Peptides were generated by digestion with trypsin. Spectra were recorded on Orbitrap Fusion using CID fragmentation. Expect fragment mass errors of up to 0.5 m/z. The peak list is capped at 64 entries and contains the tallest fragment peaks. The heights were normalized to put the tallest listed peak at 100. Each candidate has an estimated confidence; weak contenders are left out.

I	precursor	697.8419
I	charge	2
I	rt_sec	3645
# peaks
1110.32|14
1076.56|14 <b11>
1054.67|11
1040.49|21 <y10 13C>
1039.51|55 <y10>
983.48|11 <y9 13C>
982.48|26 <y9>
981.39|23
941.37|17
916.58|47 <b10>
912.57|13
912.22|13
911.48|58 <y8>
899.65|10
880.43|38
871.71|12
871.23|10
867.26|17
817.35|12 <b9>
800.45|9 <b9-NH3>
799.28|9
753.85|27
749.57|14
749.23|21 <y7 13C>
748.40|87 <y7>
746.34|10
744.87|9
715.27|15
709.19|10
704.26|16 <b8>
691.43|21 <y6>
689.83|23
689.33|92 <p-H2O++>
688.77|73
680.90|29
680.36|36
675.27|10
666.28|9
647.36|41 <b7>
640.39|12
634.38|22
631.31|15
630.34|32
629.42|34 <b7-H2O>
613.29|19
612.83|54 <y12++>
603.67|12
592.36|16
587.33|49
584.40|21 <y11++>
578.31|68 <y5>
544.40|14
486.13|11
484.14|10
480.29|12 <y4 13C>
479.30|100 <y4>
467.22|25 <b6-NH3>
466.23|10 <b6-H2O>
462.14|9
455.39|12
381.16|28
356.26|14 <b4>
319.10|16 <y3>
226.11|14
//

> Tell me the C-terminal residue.
Arginine, written R.

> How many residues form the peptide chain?
Residues: 14.

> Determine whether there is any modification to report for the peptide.
Yes. To report: carbamidomethylation on C11.

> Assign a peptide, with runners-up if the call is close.
AVGQGAYGLVC[+57.0215]SGR (prob. 99%)

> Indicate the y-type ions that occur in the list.
y3, y4, y5, y6, y7, y8, y9, y10, y11 and y12.